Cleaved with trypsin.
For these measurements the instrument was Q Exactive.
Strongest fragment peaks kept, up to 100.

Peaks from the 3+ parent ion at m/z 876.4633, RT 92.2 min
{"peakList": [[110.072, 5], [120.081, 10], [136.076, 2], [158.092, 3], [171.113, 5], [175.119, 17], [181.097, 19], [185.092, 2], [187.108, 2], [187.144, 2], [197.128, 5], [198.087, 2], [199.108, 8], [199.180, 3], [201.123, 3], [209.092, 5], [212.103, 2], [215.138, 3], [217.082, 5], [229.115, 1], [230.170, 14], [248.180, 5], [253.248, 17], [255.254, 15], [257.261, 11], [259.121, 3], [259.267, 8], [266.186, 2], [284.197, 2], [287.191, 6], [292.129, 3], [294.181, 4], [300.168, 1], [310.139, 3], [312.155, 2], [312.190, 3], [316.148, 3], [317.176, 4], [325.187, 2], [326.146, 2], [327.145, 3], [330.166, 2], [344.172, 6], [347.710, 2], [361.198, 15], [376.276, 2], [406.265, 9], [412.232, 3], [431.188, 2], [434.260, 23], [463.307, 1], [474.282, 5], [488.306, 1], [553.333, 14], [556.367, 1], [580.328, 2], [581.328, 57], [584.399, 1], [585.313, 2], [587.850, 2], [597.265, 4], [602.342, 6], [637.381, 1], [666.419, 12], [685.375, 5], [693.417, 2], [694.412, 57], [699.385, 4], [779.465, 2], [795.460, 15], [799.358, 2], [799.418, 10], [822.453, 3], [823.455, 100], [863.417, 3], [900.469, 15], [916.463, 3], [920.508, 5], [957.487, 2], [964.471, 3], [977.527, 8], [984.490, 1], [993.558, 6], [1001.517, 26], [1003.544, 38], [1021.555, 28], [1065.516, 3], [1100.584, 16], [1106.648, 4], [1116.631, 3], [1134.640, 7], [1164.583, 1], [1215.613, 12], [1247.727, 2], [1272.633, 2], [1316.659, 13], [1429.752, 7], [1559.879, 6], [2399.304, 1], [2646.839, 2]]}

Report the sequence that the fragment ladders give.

The neutral mass is 2626.368 Da for the 3+ precursor at m/z 876.4633.

y ions, from the C-terminus, starting at water plus a proton (19.018):
y1 175.119: +156.101 = R
y2 361.198: +186.079 = W
y3 474.282: +113.084 = L/I
y4 602.342: +128.060 = Q
y6 863.417: +261.075 = possibly M(+15.99) + N
y7 964.471: +101.054 = T
y8 1065.516: +101.045 = T
y9 1164.583: +99.067 = V
Last y ion to whole peptide (MH+): 1462.79 = a gap, not read here

b fragments, read from the N-terminus, starting with one proton (1.007):
b1 287.191: +286.184 = G with the terminal +229.16
b2 434.260: +147.069 = F
b3 581.328: +147.068 = F
b4 694.412: +113.084 = L/I
b5 823.455: +129.043 = E
b6 920.508: +97.053 = P
b7 1021.555: +101.047 = T
b8 1134.640: +113.085 = L/I
b9 1247.727: +113.087 = L/I

From b 1247.727, y 1164.583 and the neutral mass: 216.07 = possibly D + T, or E + S

Sequence with mass gaps: [+229.1629]-GFFLEPTLL{216.07}VTT{261.075}QLWR. L = Leu or Ile.

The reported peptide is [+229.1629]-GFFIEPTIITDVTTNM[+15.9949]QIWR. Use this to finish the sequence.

TD weighs 216.075, for the gap of 216.07.
NM[+15.9949] weighs 261.078, for the gap of 261.075.
The peptide's calculated mass is 2626.367 Da.

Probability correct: 99%
Annotated peaks:
  175.119 y1
  361.198 y2
  474.282 y3
  602.342 y4
  863.417 y6
  964.471 y7
  1065.516 y8
  1164.583 y9
  287.191 b1
  434.260 b2
  581.328 b3
  694.412 b4
  823.455 b5
  920.508 b6
  1021.555 b7
  1134.640 b8
  1247.727 b9
  158.092 y1-NH3
  344.172 y2-NH3
  585.313 y4-NH3
  685.375 y5-CH4SO
  799.418 y6-CH4SO
  900.469 y7-CH4SO
  1001.517 y8-CH4SO
  1100.584 y9-CH4SO
  1215.613 y10-CH4SO
  1316.659 y11-CH4SO
  1429.752 y12-CH4SO
  1003.544 b7-H2O
  1116.631 b8-H2O
  406.265 a2
  553.333 a3
  666.419 a4
  795.460 a5
  993.558 a7
  1106.648 a8
  171.113 PT-CO internal
  181.097 PT-H2O internal
  187.144 TI-CO internal
  197.128 TI-H2O internal
  199.108 PT internal
  201.123 VT internal
  215.138 TI internal
  217.082 TD internal
  294.181 PTI-H2O internal
  300.168 IW internal
  312.155 ITD-H2O internal
  312.190 PTI internal
  316.148 TDV internal
  330.166 ITD internal
  120.081 F immonium
  230.170 intact tag